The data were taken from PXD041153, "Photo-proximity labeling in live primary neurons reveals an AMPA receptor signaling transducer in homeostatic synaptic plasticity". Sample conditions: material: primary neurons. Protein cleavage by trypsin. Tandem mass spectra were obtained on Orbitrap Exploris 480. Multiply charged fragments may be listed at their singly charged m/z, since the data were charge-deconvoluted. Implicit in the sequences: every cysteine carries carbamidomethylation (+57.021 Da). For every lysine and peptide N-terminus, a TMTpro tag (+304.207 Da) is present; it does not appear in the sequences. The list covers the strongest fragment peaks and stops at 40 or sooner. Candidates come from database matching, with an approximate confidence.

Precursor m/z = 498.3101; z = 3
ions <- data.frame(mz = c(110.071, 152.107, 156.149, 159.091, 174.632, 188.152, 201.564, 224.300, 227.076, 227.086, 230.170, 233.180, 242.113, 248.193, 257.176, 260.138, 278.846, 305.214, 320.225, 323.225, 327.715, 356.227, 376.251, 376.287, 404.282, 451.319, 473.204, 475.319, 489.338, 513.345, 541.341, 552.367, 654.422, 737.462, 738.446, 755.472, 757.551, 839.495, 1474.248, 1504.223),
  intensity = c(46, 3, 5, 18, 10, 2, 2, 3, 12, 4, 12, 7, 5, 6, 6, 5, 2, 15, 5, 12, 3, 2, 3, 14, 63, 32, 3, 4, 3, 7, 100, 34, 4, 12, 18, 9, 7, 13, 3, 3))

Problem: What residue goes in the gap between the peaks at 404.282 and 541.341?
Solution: The gap amounts to 137.059; the matching residue is histidine (H) at residue mass 137.059.

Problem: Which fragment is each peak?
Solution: 451.319 y(1), 552.367 y(2), 738.446 y(3), 839.495 y(4), 404.282 b(1), 541.341 b(2), 654.422 b(3), 327.715 b(3) 2+, 755.472 b(4), 737.462 b(4)-H2O, 376.287 a(1), 513.345 a(2), 110.071 immonium H, 159.091 immonium W, 305.214 cleaved tag

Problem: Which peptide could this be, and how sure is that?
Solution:
- VHLTWTK (0.99)